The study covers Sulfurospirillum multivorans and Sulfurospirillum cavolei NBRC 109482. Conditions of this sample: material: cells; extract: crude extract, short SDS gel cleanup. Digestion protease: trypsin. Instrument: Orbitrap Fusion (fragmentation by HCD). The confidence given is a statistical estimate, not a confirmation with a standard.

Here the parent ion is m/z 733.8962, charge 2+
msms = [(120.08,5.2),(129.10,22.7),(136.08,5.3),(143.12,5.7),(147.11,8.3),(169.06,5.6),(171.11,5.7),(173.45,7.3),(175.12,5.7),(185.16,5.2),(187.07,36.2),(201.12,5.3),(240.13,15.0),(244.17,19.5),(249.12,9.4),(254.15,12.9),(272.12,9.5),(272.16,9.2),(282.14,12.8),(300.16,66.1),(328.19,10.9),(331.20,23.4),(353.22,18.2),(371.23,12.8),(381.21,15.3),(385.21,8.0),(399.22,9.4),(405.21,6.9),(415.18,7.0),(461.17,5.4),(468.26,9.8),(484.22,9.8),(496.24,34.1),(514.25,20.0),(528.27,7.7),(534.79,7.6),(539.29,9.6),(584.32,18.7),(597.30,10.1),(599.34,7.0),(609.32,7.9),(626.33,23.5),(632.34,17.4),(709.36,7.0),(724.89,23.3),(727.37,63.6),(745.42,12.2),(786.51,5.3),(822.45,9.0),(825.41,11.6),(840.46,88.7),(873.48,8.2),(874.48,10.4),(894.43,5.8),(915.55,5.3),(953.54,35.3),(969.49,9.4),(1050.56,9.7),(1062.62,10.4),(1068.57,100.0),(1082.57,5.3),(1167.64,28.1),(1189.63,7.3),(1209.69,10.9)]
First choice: EGLVDILTSAHSPK [confident, 99%]
Modifications: none; Precursor error: +0.1 ppm; Bond coverage: 12 of 13; Neutral mass: 1465.778 Da; Order taken from the database: E1-G2
Fragment annotation: 147.11 y1, 244.17 y2, 331.20 y3, 468.26 y4, 539.29 y5, 626.33 y6, 727.37 y7, 840.46 y8, 953.54 y9, 1068.57 y10, 534.79 y10++, 1167.64 y11, 584.32 y11++, 187.07 b2, 300.16 b3, 399.22 b4, 514.25 b5, 129.10 y1-H2O, 709.36 y7-H2O, 822.45 y8-H2O, 1050.56 y10-H2O, 169.06 b2-H2O, 282.14 b3-H2O, 381.21 b4-H2O, 496.24 b5-H2O, 609.32 b6-H2O, 272.16 a3, 371.23 a4, 724.89 p-H2O++, 143.12 internal GL-CO, 171.11 internal GL, 328.19 internal LVD, 385.21 internal GLVD